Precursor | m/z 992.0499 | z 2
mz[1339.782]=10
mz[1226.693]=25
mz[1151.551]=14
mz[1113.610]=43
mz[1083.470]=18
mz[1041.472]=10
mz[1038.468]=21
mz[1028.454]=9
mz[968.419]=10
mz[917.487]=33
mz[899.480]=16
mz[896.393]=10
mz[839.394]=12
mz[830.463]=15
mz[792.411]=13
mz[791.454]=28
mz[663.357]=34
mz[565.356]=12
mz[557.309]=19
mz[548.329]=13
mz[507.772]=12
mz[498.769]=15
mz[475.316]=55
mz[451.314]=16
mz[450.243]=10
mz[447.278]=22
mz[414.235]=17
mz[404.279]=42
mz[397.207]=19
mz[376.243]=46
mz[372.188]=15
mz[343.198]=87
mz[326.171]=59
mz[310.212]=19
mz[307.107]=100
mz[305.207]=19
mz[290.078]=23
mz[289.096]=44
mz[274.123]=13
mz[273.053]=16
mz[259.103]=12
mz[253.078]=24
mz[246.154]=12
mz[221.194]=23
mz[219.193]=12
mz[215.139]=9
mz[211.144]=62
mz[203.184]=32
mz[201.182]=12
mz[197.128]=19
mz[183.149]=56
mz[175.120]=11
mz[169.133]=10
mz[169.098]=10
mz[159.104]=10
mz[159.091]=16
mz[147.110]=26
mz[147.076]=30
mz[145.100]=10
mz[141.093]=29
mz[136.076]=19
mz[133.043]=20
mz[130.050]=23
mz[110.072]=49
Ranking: {"(+304.21)-VAPEESPVLLTEAPLN": "99%"}
Mods: an iTRAQ 8-plex tag on the N-terminus
Bond coverage: 9 of 15
Termini: one end was not made by the enzyme
Stretches of unproven order: P3-E5, P7-V8, T11-E12, P14-N16
Annotated peaks: internal PVL 310.212; y3-NH3 326.171; y3 343.198; y4-NH3 397.207; b1 404.279; y4 414.235; b2 475.316; b5 830.463; b6-H2O 899.480; b6 917.487; b8 1113.610; b9 1226.693; b10 1339.782

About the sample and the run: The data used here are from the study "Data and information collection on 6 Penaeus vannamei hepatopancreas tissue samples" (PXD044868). In terms of species, the sample is from Penaeus vannamei. Recorded for this sample: material: hepatopancreas; treatment: white spot syndrome virus infection; time: 12 h post infection. enzyme=trypsin. The mass spectrometer used for acquisition was Q Exactive HF.